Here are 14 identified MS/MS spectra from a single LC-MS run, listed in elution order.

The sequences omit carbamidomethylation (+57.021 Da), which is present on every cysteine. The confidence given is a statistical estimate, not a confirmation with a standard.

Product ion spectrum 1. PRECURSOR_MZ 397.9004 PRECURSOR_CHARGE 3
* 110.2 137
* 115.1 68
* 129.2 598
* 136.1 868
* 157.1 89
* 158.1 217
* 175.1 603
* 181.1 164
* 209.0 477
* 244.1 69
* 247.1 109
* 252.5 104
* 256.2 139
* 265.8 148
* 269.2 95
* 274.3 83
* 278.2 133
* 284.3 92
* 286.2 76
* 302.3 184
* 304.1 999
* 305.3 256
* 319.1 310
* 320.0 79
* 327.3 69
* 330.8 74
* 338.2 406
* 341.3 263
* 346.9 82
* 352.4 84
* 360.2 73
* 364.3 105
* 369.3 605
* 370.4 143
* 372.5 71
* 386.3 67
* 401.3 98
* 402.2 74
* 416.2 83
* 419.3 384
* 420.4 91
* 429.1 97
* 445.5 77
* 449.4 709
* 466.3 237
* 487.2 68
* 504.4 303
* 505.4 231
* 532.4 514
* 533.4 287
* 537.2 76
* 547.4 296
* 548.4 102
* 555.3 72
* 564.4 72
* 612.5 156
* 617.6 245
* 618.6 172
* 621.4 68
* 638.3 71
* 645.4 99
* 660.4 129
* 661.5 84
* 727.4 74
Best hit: RVLYLKDER
Match confidence: 99%
Other possibilities: none found
Precursor error: +1.9 ppm | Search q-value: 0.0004 | Neutral mass: 1190.679 Da | Residues whose order the peaks leave open: R1-V2
Fragment matches: a1 = 129.2; imm Y = 136.1; y1-H2O = 157.1; y1 = 175.1; b2 = 256.2; y4(2+) = 274.3; y2-H2O = 286.2; y2 = 304.1; y5(2+) = 330.8; a3 = 341.3; b3 = 369.3; b3 iso1 = 370.4; y3 = 419.3; y3 iso1 = 420.4; b4 = 532.4; y4 = 547.4; y4 iso1 = 548.4; b5 = 645.4; y5 = 660.4

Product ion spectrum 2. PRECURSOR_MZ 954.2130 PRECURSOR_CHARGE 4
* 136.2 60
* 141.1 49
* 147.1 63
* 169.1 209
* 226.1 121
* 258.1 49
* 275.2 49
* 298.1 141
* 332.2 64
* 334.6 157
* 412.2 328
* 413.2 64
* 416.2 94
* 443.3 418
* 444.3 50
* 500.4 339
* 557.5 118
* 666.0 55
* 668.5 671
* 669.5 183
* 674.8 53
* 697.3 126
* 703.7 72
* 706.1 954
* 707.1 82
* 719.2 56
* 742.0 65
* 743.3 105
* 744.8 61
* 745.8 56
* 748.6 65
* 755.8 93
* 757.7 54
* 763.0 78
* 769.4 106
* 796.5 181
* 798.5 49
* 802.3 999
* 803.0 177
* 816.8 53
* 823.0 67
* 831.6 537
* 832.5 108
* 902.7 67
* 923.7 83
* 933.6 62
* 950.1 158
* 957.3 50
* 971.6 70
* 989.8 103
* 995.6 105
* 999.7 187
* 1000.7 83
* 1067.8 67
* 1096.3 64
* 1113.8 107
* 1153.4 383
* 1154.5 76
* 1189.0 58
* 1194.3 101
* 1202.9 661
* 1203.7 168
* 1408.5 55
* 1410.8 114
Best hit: SQESSREVTTGSVNKAPSSNSGNVPAENPAYPQPAQK
Match confidence: 90%
Other possibilities: none found
Precursor error: +0.7 ppm | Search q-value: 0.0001 | Neutral mass: 3812.823 Da | Residues whose order the peaks leave open: S1-S18, S19-S21, P25-E27, P32-Q33, P34-A35
Fragment matches: imm Y = 136.2; y1 = 147.1; y2 = 275.2; y7(2+) = 416.2; y4 = 443.3; y4 iso1 = 444.3; y9(2+) = 500.4; y10(2+) = 557.5; y6 = 668.5; y6 iso1 = 669.5; y13(2+) = 706.1; y14(2+) = 755.8; b23(3+) = 769.4; b24(3+) = 802.3; y7 = 831.6; y7 iso1 = 832.5; y8 = 902.7; b18(2+) = 923.7; prec-H2O(4+) = 950.1; b30(3+) = 995.6; y9 = 999.7; y9 iso1 = 1000.7; b21(2+) = 1067.8; b22(2+) = 1096.3; y10 = 1113.8; b23(2+) = 1153.4; b24(2+) = 1202.9; b28(2+) = 1408.5; y13 = 1410.8

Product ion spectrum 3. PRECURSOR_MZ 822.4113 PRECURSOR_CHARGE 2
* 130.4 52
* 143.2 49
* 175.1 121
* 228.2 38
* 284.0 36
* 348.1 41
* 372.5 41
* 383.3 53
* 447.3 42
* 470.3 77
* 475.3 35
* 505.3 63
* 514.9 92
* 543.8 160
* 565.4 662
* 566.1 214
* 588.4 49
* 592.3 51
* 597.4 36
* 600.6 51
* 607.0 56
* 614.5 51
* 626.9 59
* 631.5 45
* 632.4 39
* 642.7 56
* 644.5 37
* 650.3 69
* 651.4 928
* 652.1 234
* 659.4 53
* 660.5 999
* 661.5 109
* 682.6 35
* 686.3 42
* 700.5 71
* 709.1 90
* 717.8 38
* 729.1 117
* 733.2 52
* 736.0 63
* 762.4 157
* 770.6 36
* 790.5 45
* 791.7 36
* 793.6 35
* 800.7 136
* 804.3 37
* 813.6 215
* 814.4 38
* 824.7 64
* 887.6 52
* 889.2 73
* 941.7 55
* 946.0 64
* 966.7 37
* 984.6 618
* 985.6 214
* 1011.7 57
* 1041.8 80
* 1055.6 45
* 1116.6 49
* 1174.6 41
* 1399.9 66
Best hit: VQDGDTPRDPVAFAR
Match confidence: 90%
Other possibilities: none found
Precursor error: +1.0 ppm | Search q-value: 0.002 | Neutral mass: 1642.808 Da | Residues whose order the peaks leave open: V1-Q2, G4-D5, P7-D9, P10-A14
Fragment matches: y1 = 175.1; b4-NH3 = 383.3; y4-NH3 = 447.3; y9(2+) = 514.9; y10(2+) = 565.4; a6 = 588.4; y12(2+) = 651.4; y6 = 660.5; y6 iso1 = 661.5; y13(2+) = 709.1; prec-H2O(2+) = 813.6; b9 = 984.6; b9 iso1 = 985.6; y9-NH3 = 1011.7

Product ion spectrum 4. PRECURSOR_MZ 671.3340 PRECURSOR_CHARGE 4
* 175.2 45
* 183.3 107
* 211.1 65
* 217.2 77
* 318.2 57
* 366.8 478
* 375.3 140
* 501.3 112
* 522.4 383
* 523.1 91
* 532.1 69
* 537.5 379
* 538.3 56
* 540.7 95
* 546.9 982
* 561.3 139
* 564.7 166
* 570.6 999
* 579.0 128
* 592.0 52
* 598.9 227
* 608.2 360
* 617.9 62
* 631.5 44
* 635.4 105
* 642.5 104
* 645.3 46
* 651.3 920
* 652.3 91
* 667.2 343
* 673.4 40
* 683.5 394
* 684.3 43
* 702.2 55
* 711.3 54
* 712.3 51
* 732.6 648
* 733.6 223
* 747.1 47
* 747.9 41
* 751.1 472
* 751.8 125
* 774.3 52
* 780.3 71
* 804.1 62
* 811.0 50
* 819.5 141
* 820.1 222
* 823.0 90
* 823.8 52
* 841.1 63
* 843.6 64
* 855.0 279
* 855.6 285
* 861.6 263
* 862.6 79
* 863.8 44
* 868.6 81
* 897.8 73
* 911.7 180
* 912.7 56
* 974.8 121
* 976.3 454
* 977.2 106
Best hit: TDETTRPTTREPDHAIEPIFAER
Match confidence: 99%
Other possibilities: none found
Precursor error: +0.9 ppm | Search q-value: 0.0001 | Neutral mass: 2681.307 Da | Residues whose order the peaks leave open: T1-D2, E3-D13, A21-E22
Fragment matches: y1 = 175.2; b2 = 217.2; y6(2+) = 366.8; y3 = 375.3; b13(3+) = 501.3; y4 = 522.4; b14(3+) = 546.9; b15(3+) = 570.6; y10(2+) = 592.0; b16(3+) = 608.2; y5 = 635.4; b17(3+) = 651.3; prec-H2O(4+) = 667.2; b18(3+) = 683.5; y6 = 732.6; y6 iso1 = 733.6; b13(2+) = 751.1; b14(2+) = 819.5; y21(3+) = 823.0; y7-H2O = 843.6; b15(2+) = 855.0; y7 = 861.6; y7 iso1 = 862.6; b16(2+) = 911.7; y8 = 974.8; b17(2+) = 976.3

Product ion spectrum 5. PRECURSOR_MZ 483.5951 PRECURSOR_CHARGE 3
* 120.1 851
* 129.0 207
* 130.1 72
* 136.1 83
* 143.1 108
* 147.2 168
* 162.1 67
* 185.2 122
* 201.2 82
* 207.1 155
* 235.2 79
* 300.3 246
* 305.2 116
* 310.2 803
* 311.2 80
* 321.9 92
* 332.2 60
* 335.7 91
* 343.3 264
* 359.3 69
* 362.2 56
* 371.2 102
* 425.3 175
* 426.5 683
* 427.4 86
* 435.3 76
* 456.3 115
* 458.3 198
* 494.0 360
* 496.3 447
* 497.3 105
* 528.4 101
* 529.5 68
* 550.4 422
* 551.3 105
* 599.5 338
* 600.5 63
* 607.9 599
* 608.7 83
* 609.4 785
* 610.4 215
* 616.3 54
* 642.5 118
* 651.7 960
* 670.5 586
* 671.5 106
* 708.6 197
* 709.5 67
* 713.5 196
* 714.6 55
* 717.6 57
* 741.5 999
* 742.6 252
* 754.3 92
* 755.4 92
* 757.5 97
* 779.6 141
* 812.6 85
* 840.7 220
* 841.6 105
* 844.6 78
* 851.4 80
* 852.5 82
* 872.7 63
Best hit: LREEAAAVLADYK
Match confidence: 99%
Other possibilities: none found
Precursor error: -2.5 ppm | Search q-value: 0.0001 | Neutral mass: 1447.763 Da | Residues whose order the peaks leave open: L1-E4
Fragment matches: y1 = 147.2; b5(2+) = 300.3; y2 = 310.2; b6(2+) = 335.7; y3 = 425.3; y4 = 496.3; y4 iso1 = 497.3; b4 = 528.4; b5 = 599.5; b5 iso1 = 600.5; y5 = 609.4; y5 iso1 = 610.4; b12(2+) = 651.7; b6 = 670.5; b6 iso1 = 671.5; y6 = 708.6; y6 iso1 = 709.5; b7 = 741.5; b7 iso1 = 742.6; y7 = 779.6; b8 = 840.7; b8 iso1 = 841.6

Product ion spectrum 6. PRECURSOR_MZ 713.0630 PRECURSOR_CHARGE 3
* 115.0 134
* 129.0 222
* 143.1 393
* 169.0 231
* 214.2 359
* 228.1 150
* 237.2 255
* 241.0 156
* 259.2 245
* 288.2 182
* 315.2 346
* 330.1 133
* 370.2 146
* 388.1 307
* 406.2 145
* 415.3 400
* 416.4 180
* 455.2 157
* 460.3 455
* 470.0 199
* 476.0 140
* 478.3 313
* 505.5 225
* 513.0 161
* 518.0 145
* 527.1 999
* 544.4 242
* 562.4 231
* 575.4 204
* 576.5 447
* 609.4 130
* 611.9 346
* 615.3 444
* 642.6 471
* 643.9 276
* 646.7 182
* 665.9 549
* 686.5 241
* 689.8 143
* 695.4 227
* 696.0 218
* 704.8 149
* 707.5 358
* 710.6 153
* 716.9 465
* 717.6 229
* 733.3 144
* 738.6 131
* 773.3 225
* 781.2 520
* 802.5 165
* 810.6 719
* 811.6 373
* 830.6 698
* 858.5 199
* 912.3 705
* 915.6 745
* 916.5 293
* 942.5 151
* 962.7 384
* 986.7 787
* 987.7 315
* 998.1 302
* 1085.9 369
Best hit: AAATYVKPLHVAGGDAVVELR
Match confidence: 99%
Other possibilities: none found
Precursor error: -0.9 ppm | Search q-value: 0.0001 | Neutral mass: 2136.167 Da | Residues whose order the peaks leave open: L9-H10, A12-G13, G14-D15, V17-E19, L20-R21
Fragment matches: b2 = 143.1; b3 = 214.2; y2 = 288.2; b4 = 315.2; b5-H2O = 460.3; b5 = 478.3; b10-H2O(2+) = 518.0; b10(2+) = 527.1; b11(2+) = 576.5; y12(2+) or b12(2+) = 611.9; y5 = 615.3; y19(3+) = 665.9; y6 = 686.5; y20(3+) = 689.8; prec-H2O(3+) = 707.5; y14(2+) = 716.9; y15(2+) = 781.2; b8 = 802.5; y16(2+) = 830.6; y8 = 858.5; y17(2+) = 912.3; y9 or b9 = 915.6; y18(2+) = 962.7; y10 = 986.7; y10 iso1 = 987.7; y19(2+) = 998.1; y11 = 1085.9

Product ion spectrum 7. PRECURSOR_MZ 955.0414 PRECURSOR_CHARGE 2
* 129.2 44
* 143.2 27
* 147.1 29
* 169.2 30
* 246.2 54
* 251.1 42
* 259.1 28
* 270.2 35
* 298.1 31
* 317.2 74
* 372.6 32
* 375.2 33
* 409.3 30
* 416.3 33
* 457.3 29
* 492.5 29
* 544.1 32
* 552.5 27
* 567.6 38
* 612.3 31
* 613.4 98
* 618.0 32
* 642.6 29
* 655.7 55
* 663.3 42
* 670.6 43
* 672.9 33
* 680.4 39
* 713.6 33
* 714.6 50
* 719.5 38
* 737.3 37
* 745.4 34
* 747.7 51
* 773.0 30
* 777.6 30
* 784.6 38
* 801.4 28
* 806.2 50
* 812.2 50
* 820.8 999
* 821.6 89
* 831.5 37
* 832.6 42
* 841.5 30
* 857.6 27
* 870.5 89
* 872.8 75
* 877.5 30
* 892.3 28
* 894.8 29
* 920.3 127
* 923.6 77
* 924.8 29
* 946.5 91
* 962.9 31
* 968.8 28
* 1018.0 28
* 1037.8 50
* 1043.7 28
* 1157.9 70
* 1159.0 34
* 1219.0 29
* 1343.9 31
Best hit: VAVPAEGKDAVSAGGLAVAVK
Match confidence: 99%
Other possibilities: none found
Precursor error: +0.1 ppm | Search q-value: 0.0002 | Neutral mass: 1908.068 Da | Residues whose order the peaks leave open: V1-V3, P4-E6, G7-K8, D9-V11, S12-A13, G14-A17
Fragment matches: y1-H2O = 129.2; a2 = 143.2; y1 = 147.1; y2 = 246.2; b3 = 270.2; y3 = 317.2; y4 = 416.3; b6 = 567.6; y8 = 714.6; y18(2+) = 820.8; y10 = 872.8; prec-H2O(2+) = 946.5; b11 = 1037.8; y13 = 1157.9; y13 iso1 = 1159.0

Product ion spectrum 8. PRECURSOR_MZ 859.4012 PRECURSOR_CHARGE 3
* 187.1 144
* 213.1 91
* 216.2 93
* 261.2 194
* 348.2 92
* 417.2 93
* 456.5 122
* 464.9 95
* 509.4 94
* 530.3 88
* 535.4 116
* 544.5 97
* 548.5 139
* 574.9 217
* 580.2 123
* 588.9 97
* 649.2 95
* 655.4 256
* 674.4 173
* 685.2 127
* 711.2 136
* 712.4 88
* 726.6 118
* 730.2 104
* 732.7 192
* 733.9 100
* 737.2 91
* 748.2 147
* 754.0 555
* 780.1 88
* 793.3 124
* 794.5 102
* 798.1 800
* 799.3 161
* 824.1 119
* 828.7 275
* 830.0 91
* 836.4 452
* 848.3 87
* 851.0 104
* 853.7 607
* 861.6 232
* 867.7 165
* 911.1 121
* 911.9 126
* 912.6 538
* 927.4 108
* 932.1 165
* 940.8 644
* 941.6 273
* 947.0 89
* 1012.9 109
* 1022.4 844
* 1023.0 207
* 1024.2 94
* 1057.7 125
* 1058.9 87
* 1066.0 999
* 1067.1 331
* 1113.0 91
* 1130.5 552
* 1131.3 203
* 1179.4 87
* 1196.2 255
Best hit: ADMESYGTHYIGRPSPLYYAER
Match confidence: 99%
Other possibilities: none found
Precursor error: +0.6 ppm | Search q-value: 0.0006 | Neutral mass: 2575.182 Da | Residues whose order the peaks leave open: A1-D2, Y10-R13, P14-S15, P16-R22
Fragment matches: b2 = 187.1; y7(2+) = 456.5; y9(2+) = 548.5; y14(3+) = 574.9; y19(3+) or b7 = 754.0; y13(2+) = 793.3; prec-H2O(3+) = 853.7; y14(2+) = 861.6; y15(2+) = 911.9; y16(2+) = 940.8; y17(2+) = 1022.4; y18(2+) = 1066.0; y19(2+) = 1130.5

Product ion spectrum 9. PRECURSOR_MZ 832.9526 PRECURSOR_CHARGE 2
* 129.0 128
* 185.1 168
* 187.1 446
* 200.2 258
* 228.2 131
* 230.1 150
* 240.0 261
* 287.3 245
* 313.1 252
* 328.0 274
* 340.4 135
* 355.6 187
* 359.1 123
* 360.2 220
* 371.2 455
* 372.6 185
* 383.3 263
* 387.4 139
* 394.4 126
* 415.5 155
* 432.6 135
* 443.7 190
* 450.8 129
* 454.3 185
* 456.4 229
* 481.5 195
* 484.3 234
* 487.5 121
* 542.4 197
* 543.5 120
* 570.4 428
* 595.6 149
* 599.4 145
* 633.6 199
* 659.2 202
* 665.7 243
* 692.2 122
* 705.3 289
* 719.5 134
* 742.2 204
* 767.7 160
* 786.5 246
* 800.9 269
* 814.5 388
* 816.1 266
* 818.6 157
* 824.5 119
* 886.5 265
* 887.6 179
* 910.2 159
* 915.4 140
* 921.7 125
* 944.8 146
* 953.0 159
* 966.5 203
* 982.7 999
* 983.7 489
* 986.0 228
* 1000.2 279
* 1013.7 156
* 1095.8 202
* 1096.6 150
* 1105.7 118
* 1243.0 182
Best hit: AQSALVLPAPAGVEADR
Match confidence: 90%
Other possibilities: none found
Precursor error: +0.8 ppm | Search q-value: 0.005 | Neutral mass: 1663.891 Da | Residues whose order the peaks leave open: A1-Q2, A4-V6, P8-A9, P10-R17
Fragment matches: b2 = 200.2; b3 = 287.3; b5-NH3 = 454.3; a6 = 542.4; b6 = 570.4; y8 = 814.5; y10 = 982.7; y10 iso1 = 983.7; y11 = 1095.8; y11 iso1 = 1096.6

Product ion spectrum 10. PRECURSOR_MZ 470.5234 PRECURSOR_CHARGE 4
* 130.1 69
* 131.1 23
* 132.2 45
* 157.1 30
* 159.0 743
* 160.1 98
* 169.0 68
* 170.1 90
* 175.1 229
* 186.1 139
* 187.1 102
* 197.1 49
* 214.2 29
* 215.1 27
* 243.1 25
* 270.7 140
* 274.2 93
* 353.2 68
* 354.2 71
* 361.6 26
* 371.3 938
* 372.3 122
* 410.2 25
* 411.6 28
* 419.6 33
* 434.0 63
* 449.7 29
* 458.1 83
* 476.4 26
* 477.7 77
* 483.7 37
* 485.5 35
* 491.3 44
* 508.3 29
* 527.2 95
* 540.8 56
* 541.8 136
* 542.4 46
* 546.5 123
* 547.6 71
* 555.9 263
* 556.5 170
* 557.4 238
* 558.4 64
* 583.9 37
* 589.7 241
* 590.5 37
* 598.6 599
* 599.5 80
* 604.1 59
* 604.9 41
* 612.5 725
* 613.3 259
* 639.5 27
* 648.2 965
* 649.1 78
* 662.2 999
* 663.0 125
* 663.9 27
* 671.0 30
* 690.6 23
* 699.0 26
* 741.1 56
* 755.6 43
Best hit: LEDRFPRPVLVWPVR
Match confidence: 99%
Other possibilities: none found
Precursor error: +0.9 ppm | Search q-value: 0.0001 | Neutral mass: 1878.064 Da | Residues whose order the peaks leave open: D3-R7, P8-V9
Fragment matches: imm W = 159.0; y1 = 175.1; y3(2+) = 186.1; b2 = 243.1; y2 = 274.2; y3 = 371.3; y3 iso1 = 372.3; b7(2+) = 458.1; y13(3+) = 546.5; b9(2+) = 555.9; y4 = 557.4; y4 iso1 = 558.4; y14(3+) = 589.7; b10(2+) = 612.5; b11(2+) = 662.2

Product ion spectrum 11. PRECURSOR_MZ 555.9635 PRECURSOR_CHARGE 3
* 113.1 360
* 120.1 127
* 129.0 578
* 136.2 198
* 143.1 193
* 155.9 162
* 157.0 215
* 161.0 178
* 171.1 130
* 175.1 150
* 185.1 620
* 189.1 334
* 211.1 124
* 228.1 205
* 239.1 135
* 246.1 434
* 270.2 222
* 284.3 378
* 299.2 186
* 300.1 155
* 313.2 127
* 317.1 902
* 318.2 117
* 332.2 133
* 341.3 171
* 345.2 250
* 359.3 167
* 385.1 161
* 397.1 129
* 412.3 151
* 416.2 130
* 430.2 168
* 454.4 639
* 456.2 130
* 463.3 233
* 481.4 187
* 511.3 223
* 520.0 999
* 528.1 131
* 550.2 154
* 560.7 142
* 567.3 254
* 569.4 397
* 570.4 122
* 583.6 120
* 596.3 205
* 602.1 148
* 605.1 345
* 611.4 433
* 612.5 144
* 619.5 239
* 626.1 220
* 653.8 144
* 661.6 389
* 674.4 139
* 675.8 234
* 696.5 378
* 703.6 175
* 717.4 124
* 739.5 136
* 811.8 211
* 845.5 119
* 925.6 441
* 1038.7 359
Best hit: GMGVLAVLNDEIHAAR
Match confidence: 99%
Other possibilities: none found
Precursor error: +1.1 ppm | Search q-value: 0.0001 | Neutral mass: 1664.869 Da | Residues whose order the peaks leave open: G1-M2, G3-V4, N9-D10
Fragment matches: b2-H2O = 171.1; y1 = 175.1; b2 = 189.1; y2 or b3 = 246.1; y5(2+) = 284.3; y3-H2O = 299.2; y3 = 317.1; b4 = 345.2; y4 = 454.4; y8(2+) = 463.3; y9(2+) = 520.0; y5 = 567.3; y10(2+) = 569.4; y11(2+) = 605.1; y12(2+) = 661.6; b13(2+) = 675.8; y6 = 696.5; y14(2+) = 739.5; y8 = 925.6; y9 = 1038.7

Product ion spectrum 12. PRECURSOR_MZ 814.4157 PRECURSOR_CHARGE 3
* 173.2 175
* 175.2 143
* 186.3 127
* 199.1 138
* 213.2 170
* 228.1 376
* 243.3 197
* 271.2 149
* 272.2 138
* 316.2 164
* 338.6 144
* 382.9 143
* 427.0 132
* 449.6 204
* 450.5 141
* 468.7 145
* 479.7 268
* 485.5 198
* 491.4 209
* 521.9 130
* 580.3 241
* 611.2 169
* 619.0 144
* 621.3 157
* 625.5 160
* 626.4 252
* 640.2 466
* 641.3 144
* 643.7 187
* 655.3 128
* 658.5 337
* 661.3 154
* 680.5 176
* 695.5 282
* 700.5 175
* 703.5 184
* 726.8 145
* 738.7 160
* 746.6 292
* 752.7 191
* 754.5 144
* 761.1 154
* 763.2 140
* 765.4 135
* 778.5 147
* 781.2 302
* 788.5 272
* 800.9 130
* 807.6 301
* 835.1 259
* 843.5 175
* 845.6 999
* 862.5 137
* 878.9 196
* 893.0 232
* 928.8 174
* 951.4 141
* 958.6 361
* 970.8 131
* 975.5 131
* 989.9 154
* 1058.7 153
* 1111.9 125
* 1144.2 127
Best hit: GDVQGSVEAINGALTALGNDEVGVR
Match confidence: 90%
Other possibilities: none found
Precursor error: +2.4 ppm | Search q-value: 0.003 | Neutral mass: 2440.225 Da | Residues whose order the peaks leave open: G1-D2, V3-A9, I10-A16, N19-V24
Fragment matches: b2 = 173.2; y1 = 175.2; b8-H2O = 754.5; y7 = 788.5; b9 = 843.5; y8 = 845.6; y9 = 958.6

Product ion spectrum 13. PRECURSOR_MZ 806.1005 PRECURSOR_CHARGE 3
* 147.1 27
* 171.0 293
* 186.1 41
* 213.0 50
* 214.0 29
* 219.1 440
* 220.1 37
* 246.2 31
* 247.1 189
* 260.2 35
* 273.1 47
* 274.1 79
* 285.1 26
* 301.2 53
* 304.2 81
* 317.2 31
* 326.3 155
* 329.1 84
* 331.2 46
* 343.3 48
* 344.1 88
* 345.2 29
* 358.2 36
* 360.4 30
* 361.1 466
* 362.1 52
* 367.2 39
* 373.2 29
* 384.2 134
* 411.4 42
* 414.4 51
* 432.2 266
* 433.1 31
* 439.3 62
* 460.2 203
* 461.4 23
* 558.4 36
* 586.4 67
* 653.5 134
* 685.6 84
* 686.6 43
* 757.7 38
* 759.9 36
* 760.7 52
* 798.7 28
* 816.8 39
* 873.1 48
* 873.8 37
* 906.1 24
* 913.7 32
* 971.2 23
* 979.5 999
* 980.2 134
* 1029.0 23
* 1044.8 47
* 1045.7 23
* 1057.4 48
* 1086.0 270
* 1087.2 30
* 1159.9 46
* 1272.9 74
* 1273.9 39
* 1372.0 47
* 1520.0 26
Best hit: DMGGVPDLLFVIDTNKEQLAIK
Match confidence: 99%
Other possibilities: none found
Precursor error: +3.2 ppm | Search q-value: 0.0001 | Neutral mass: 2415.280 Da | Residues whose order the peaks leave open: D1-M2, P6-D7, I12-D13, T14-L19
Fragment matches: y1 = 147.1; a2 = 219.1; b2 = 247.1; y2 = 260.2; b3 = 304.2; y3 = 331.2; b4-NH3 = 344.1; b4 = 361.1; b4 iso1 = 362.1; a5 = 432.2; b5 = 460.2; b5 iso1 = 461.4; y17(3+) = 653.5; y13(2+) = 759.9; y15(2+) = 873.1; y17(2+) = 979.5; y9 = 1044.8; y19(2+) = 1057.4; y20(2+) = 1086.0; y11 = 1272.9; y11 iso1 = 1273.9; y12 = 1372.0

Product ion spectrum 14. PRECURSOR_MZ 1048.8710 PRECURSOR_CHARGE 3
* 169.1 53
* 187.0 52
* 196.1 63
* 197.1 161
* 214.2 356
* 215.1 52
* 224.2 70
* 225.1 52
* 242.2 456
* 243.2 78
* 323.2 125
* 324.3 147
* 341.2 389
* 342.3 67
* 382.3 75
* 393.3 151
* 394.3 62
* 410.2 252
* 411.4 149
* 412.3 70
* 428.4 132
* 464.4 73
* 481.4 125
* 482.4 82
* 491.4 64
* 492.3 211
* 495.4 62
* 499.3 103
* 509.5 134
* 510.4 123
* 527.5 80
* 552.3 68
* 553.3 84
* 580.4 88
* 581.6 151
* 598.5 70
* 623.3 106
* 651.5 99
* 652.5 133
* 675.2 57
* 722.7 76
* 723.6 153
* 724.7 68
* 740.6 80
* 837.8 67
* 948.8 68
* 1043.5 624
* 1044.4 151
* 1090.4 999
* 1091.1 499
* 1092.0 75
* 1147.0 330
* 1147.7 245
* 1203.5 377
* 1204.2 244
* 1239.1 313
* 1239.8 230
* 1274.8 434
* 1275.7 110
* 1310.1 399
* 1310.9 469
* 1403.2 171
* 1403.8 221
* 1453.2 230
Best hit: QLVSVAAALIPFLENDDANRALMGSNMQR
Match confidence: 90%
Other possibilities: none found
Precursor error: +1.8 ppm | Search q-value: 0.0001 | Neutral mass: 3143.591 Da | Residues whose order the peaks leave open: Q1-L2, P11-R29
Fragment matches: a2 = 214.2; b2-H2O = 224.2; b2 = 242.2; b3-H2O = 323.2; b3-NH3 = 324.3; b3 = 341.2; b4-H2O = 410.2; b4 = 428.4; a5 = 499.3; b5 = 527.5; b6-H2O = 580.4; b6 = 598.5; b7-H2O = 651.5; b7-NH3 = 652.5; b8-NH3 or y13-H2O(2+) = 723.6; b8 = 740.6; y15-H2O(2+) = 837.8; y19(2+) = 1090.4; y20(2+) = 1147.0; y21(2+) = 1203.5; y22(2+) = 1239.1; y24(2+) = 1310.1

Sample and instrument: Taxonomy: Methylorubrum extorquens PA1. Experimental condition: strain: PA1; material: bacterial cells. Proteins were cut into peptides with trypsin. Setup: Orbitrap Fusion, HCD. MS2 resolution: low (0.5 m/z tolerance).